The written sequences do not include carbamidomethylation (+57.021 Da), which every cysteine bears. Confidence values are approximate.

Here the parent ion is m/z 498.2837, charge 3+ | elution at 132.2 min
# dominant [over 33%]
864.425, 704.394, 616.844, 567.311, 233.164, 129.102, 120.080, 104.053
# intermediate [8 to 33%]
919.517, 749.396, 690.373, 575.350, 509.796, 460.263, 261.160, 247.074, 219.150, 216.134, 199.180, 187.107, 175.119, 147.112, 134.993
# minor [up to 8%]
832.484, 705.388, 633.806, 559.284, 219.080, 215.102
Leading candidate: LFVDVSKETVTVR
P(correct): 99%
Modifications: none; Calculated mass: 1491.8297 Da; Error: -0.3 ppm; Backbone bonds with an ion: 9 of 12; Protein match: Gluconate 2-dehydrogenase flavoprotein subunit (PP_3383, Q88HH5); Protein positions: 65-77; Organism: Pseudomonas putida; Order taken from the database: T9-V12
Assigned peaks: 120.080 is Imm-F | 175.119 is y1 | 187.107 is int VS | 215.102 is int VD | 216.134 is int SK | 233.164 is a2 | 261.160 is b2 | 460.263 is y8(2+) | 509.796 is y9(2+) | 567.311 is y10(2+) | 575.350 is y5 | 616.844 is y11(2+) | 690.373 is y12(2+) | 704.394 is y6 | 832.484 is y7 | 919.517 is y8

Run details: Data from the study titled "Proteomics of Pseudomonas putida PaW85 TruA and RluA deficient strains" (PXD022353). Organism of origin: Pseudomonas putida KT2440. Conditions of this sample: strain: PaW85 (KT2440 isogenic); material: whole cells; genotype: rluA deletion; medium: M9 glucose + casamino acids; time: mid-log phase. Peptides were produced with trypsin as the protease. MS instrument: LTQ Orbitrap XL.